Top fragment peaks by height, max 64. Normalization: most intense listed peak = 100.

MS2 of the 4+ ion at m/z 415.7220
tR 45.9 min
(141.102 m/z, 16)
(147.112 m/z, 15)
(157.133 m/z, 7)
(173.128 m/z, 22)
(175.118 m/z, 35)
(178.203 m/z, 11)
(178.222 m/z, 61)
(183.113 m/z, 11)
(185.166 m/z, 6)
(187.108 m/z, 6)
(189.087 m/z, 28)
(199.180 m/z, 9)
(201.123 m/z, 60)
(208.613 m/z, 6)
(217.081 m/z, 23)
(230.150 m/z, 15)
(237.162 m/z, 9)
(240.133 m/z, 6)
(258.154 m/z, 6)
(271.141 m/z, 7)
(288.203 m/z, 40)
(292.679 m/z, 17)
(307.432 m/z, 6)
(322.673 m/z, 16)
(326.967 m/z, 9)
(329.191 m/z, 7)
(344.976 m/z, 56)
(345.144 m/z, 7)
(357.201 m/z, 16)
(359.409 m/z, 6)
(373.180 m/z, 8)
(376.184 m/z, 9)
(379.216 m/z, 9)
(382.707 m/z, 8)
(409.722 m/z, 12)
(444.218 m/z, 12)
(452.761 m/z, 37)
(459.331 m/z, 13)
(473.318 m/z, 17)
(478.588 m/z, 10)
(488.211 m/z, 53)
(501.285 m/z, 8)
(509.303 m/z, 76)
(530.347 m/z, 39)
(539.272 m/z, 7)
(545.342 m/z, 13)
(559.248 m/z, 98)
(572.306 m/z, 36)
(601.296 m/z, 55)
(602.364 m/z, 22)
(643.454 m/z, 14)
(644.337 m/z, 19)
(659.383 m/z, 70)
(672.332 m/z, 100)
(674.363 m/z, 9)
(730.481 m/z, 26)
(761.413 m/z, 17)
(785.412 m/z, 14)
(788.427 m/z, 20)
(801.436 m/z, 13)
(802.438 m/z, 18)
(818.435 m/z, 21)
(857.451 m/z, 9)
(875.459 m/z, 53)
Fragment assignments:
175.118 y1
288.203 y2
530.347 y3
659.383 y4
788.427 y5
875.459 y6
601.296 b5
672.332 b6
785.412 b7
857.451 y6-H2O
201.123 a2
644.337 a6
444.218 internal-RTDA
488.211 internal-DRTD
Proposed sequence: IDRTDAISEEK(+114.04)LR, 0.99
Modifications: a diglycine remnant of ubiquitin on K11
Calculated mass: 1658.8588 Da
Precursor error: +0.1 ppm
Matched intensity: 39%
Bonds covered: 8 of 12
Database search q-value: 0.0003
Source protein: Small COPII coat GTPase SAR1A (SAR1A, Q9NR31)
Protein positions: 136-148
Organism: Homo sapiens
Observed mass: 1658.859 Da
Residues the ladder does not order: I1-D5

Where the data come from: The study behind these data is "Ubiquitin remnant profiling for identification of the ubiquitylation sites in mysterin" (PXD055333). The sample material stems from Homo sapiens. Proteins were cut into peptides with trypsin. MS instrument: Orbitrap Fusion Lumos | fragmentation: HCD.